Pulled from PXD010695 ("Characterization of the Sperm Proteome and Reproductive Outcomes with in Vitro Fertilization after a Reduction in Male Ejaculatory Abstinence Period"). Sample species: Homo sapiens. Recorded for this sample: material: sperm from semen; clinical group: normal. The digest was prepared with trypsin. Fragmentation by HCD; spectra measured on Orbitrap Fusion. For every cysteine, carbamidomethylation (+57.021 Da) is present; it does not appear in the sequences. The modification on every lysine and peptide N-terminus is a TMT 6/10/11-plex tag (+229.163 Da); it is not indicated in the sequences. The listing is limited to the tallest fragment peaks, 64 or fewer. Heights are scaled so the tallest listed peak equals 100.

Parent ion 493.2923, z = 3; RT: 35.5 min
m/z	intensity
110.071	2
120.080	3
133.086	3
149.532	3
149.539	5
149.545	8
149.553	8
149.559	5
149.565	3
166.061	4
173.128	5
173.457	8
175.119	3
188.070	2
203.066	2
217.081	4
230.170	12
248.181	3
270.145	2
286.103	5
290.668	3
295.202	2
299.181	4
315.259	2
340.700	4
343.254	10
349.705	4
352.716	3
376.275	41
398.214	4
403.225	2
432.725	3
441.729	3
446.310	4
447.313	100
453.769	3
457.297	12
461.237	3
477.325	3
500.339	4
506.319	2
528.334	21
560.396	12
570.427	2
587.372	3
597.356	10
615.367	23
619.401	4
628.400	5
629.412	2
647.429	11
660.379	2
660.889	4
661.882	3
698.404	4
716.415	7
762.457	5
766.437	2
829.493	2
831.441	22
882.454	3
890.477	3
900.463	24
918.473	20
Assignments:
y1 +K: 376.275
y2 +A: 447.313
y3 +L: 560.396
y4 +S: 647.429
y5 +D: 762.457
b1 +I: 343.254
b2 +N: 457.297
b3 +A: 528.334
b4 +S: 615.367
b5 +T: 716.415
b6 +D: 831.441
b7 +S: 918.473
y4-H2O: 629.412
b4-H2O: 597.356
b5-H2O: 698.404
b7-H2O: 900.463
a1: 315.259
a3: 500.339
a4: 587.372
a7: 890.477
internal DS: 203.066
internal TD: 217.081
cleaved tag: 230.170
Hits:
  INASTDSLAK [99%]
Formula: C58[13C]8H114N14[15N]2O21; Monoisotopic mass: 1476.8554 Da; Intensity explained: 71%; From protein: A-kinase anchor protein 4 (AKAP4, Q5JQC9); Position in protein: 533-542; Organism: Homo sapiens; Measured neutral mass: 1476.855 Da; Residues whose order the peaks leave open: none